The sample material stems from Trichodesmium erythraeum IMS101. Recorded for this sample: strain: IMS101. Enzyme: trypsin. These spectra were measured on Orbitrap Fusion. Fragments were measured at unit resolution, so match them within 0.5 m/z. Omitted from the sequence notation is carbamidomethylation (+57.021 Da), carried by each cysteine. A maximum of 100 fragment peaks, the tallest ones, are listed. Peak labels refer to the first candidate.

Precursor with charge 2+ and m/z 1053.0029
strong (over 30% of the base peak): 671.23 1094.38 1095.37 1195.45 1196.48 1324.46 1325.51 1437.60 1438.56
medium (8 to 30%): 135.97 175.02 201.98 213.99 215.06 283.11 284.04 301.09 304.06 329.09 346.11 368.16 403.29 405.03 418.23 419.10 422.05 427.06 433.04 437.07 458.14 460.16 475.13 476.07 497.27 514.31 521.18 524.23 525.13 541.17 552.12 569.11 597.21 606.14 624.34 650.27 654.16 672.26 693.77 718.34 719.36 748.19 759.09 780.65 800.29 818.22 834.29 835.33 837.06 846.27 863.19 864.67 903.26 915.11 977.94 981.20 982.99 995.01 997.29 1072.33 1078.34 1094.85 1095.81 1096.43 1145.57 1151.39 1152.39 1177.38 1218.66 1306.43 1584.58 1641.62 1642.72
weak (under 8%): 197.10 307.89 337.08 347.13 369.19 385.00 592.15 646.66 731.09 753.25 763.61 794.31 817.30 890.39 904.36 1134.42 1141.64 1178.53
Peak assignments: 175.02 = y1 +R, 346.11 = y3 +NG, 475.13 = y4 +E, 671.23 = y6 +PV, 834.29 = y7 +Y, 997.29 = y8 +Y, 1094.38 = y9 +P, 1195.45 = y10 +T, 1324.46 = y11 +E, 1437.60 = y12 +I, 719.36 = y12^2+, 1584.58 = y13 +F, 1641.62 = y14 +G, 213.99 = b2 +VN, 301.09 = b3 +S, 521.18 = b5 +YG, 329.09 = y3-17, 458.14 = y4-17, 817.30 = y7-17, 197.10 = b2-17, 283.11 = b3-18, 650.27 = b6-18, 753.25 = a7, 135.97 = Imm-Y, 672.26 = y6 isotope, 835.33 = y7 isotope, 1196.48 = y10 isotope, 1325.51 = y11 isotope, 1438.56 = y12 isotope
Peptide call: VNSYGFIETPYYPVENGR (confidence 99%)
PTMs: none
Cleavages seen: 14 of 17
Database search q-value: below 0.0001
Protein: DNA-directed RNA polymerase subunit beta (rpoB, Q110H1)
Location: 445-462
Measured neutral mass: 2103.991 Da
Stretches of unproven order: V1-N2, P13-V14, N16-G17